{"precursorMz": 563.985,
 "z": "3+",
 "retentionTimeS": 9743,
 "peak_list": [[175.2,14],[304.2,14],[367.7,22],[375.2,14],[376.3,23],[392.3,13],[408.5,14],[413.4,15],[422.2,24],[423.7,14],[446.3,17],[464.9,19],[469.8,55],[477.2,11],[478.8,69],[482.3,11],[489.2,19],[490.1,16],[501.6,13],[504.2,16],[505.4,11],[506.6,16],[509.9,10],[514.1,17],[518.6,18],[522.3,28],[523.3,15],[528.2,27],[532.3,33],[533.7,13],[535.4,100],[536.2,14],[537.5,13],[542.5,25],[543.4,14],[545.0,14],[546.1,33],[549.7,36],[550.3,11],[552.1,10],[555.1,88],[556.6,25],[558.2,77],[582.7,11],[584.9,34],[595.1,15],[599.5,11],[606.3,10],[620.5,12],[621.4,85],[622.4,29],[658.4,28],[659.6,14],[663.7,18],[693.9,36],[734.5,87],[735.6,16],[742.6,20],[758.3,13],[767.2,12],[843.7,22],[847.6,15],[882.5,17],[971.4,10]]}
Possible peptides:
  (tmt)-LDAVNTLLVM(ox)AER [confident]
Modified residues: a TMT 6/10/11-plex tag on the N-terminus and oxidation on M10 | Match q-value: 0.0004 | From protein: Myoferlin (Myof, Q69ZN7) | Protein positions: 641-653
Matched peaks: y1 at 175.2; y2 at 304.2; y3 at 375.2; b6-H2O^2+ at 413.4; b7-H2O^2+ at 469.8; b7^2+ at 478.8; y4 at 522.3; b8^2+ at 535.4; parent-H2O^3+ at 558.2; b9^2+ at 584.9; y5 at 621.4; y5 iso1 at 622.4; b10^2+ at 658.4; b11^2+ at 693.9; y6 at 734.5; y6 iso1 at 735.6; b5 at 742.6; b6 at 843.7; y7 at 847.6

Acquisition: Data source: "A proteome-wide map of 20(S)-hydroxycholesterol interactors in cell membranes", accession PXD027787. The specimen is from Mus musculus. A biotinylated, photoreactive chemoproteomics probe mimicking the osteogenic oxysterol 20(S)-hydroxycholesterol was used to map its protein interactors in membranes of living mouse fibroblasts. Probe pulldowns with competition by 20(S)-hydroxycholesterol and related sterols were quantified by TMT multiplexing or label-free analysis. The sample: strain: NIH3T3; material: cell lysate; extract: biotinylated 20(S)-hydroxycholesterol probe pulldown; method: TMT10plex labelling, real-time search. Digested with trypsin. Fragmentation method: CID. Fragment masses are of low resolution, good to about 0.5 m/z.